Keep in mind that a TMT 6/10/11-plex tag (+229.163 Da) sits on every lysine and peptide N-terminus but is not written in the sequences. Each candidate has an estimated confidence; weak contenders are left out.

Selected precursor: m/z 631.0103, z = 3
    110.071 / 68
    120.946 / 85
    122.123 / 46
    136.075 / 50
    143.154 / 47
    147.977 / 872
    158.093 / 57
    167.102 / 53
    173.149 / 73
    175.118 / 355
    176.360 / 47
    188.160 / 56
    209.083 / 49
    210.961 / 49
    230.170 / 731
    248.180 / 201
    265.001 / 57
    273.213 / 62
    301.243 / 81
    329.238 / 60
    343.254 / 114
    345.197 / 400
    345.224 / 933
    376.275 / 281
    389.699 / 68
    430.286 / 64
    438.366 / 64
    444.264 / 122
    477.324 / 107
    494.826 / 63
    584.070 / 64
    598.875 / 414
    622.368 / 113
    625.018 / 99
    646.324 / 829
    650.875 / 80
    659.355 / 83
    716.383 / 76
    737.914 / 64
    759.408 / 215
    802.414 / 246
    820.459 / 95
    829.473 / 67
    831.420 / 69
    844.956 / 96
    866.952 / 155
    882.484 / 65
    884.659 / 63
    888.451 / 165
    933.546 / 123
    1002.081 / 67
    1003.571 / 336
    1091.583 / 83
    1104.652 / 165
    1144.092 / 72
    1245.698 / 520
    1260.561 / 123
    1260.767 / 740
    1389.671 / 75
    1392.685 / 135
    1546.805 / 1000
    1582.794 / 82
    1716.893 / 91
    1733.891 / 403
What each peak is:
175.12 y1 +R
345.22 y3 +GI
1003.57 y7
1245.70 y9 +IE
345.20 b1 +D
444.26 b2 +V
646.32 b4 +SD
759.41 b5 +I
888.45 b6 +E
716.38 b9++ +GEK
1546.81 b10 +D
802.41 b11++ +G
1716.89 b12 +I
158.09 y1-NH3
659.36 int. GEKD
230.17 intact tag
Sequence: DVSDIEGEKDGIR
ID confidence: very strong, 99%
PTMs: only the fixed ones
Calculated mass: 1890.0100 Da
Precursor error: -0.5 ppm
Explained intensity: 50%
Cleavages seen: 9 of 12
Neutral mass: 1890.009 Da
Order not fixed by the main ion series: S3-D4, G7-K9

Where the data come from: Sampled organism(s): Canis lupus familiaris. Sample conditions: strain: MDCK-II. Proteolytic enzyme: trypsin. The peptides were measured on Orbitrap Fusion Lumos.